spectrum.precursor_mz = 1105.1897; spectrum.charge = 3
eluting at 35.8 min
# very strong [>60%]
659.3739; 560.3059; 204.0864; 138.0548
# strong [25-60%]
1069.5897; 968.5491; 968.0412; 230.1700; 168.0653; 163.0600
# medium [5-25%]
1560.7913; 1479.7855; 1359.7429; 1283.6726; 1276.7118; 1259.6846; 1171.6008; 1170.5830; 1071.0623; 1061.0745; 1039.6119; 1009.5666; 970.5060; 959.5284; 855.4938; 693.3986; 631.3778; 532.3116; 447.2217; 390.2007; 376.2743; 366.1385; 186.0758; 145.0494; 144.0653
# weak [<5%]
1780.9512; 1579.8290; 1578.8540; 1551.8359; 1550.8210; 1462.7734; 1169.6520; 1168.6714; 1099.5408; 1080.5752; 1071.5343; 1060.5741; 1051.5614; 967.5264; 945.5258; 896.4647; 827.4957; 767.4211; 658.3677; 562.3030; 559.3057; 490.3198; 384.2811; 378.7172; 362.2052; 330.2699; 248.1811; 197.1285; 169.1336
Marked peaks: 376.2743 = y1, 490.3198 = y2, 767.4211 = y4, 896.4647 = y5, 1080.5752 = y7, 1276.7118 = y9, 390.2007 = b1, 447.2217 = b2, 560.3059 = b3, 659.3739 = b4, 855.4938 = b6, 1039.6119 = b8, 1168.6714 = b9, 1259.6846 = y9-NH3, 362.2052 = a1, 532.3116 = a3, 631.3778 = a4, 827.4957 = a6, 138.0548 = oxonium HexNAc fragment, 144.0653 = oxonium HexNAc fragment, 168.0653 = oxonium HexNAc-2H2O, 186.0758 = oxonium HexNAc-H2O, 204.0864 = oxonium HexNAc, 366.1385 = oxonium HexHexNAc, 968.0412 = Y0++, 1069.5897 = Y1++, 169.1336 = internal VP-CO, 197.1285 = internal VP, 230.1700 = whole tag, 968.5491 = Y0++ M+1
First choice: (tmt)-C(cam)GLVPVLAENYN(HexNAc2Hex6)K(tmt)
Assignment confidence: high, 90%
Alternative assignments: -
PTMs: a TMT 6/10/11-plex tag on the N-terminus, carbamidomethylation on C1, an N-glycan of composition HexNAc2Hex6 on N12 and a TMT 6/10/11-plex tag on K13; Chemical formula: C133[13C]8H231N21[15N]2O64S; Theoretical neutral mass: 3312.5458 Da; Backbone bonds with an ion: 9 of 12; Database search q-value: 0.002; Taxon: Homo sapiens; Precursor neutral mass: 3312.547 Da

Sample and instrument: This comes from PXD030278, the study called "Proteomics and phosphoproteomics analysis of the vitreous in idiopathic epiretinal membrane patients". This one is from Homo sapiens. The study characterizes the vitreous proteome and phosphoproteome of patients with idiopathic epiretinal membrane, compared with patients with idiopathic macular hole as controls, to find fibrosis-related biomarkers and therapeutic targets. Samples were TMT-labelled and pooled, with parallel reaction monitoring used for verification. Sample conditions: material: vitreous humor. The proteins had been digested by trypsin. Instrument: Orbitrap Exploris 480; fragmentation: HCD.